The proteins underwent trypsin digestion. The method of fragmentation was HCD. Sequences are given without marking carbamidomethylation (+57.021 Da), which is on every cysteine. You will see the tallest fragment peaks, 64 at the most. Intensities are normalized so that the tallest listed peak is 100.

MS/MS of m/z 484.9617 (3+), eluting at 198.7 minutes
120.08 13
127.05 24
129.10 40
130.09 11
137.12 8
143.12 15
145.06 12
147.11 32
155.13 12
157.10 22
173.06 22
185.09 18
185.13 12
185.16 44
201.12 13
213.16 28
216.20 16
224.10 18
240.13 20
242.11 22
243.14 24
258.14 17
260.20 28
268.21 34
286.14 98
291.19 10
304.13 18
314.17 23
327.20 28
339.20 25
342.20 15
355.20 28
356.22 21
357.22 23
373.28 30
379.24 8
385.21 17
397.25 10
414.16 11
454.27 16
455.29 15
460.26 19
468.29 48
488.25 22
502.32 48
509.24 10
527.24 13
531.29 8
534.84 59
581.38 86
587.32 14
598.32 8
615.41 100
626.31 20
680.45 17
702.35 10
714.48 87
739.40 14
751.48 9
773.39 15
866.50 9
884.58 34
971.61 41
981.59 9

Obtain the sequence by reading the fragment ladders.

The precursor has m/z 484.9617 and charge 3+, which gives a neutral mass of 1451.863 Da.

y series | from C-terminus | start H2O + H+ (19.018):
y1 147.11: +128.09 = K
y2 260.20: +113.09 = L/I
y3 373.28: +113.08 = L/I
y4 502.32: +129.04 = E
y5 615.41: +113.09 = L/I
y6 714.48: +99.07 = V
y8 884.58: +170.10 = a gap consistent with A + V, or G + L/I
y9 971.61: +87.03 = S
Last y ion to MH+: 481.26 = a stretch of undetermined residues

b ladder as read from the N-terminus, with a proton (1.007) as the base:
b2 173.06: +172.05 = a gap consistent with D + G
b3 286.14: +113.08 = L/I
b4 385.21: +99.07 = V
b(n) 626.31: +241.10 = a stretch of undetermined residues
b(n) 739.40: +113.09 = L/I

Across the two ladders, b 385.21 to the complement of y 971.61: 97.06 = P
Across the two ladders, b 626.31 to the complement of y 884.58: 57.01 = G

Result: {172.05}LVPSGLVLELLK, incomplete where a mass is shown. Leu and Ile weigh the same, so both are written L.

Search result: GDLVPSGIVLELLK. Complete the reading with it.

172.05 Da is GD, whose residues add up to 172.048.
The whole peptide comes to 1451.860 Da, against 1451.863 measured.

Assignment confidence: 0.99
Annotated peaks: 147.11 = y1, 260.20 = y2, 373.28 = y3, 502.32 = y4, 615.41 = y5, 714.48 = y6, 884.58 = y8, 971.61 = y9, 534.84 = y10²⁺, 173.06 = b2, 286.14 = b3, 385.21 = b4, 626.31 = b7, 739.40 = b8, 129.10 = y1-H2O, 130.09 = y1-NH3, 145.06 = a2, 258.14 = a3, 357.22 = a4, 598.32 = a7, 157.10 = int PS-CO, 185.09 = int PS, 185.16 = int LV-CO, 213.16 = int LV, 224.10 = int PSG-H2O, 242.11 = int PSG, 243.14 = int LE, 342.20 = int VLE, 355.20 = int PSGI, 356.22 = int LEL, 454.27 = int PSGIV, 455.29 = int IVLE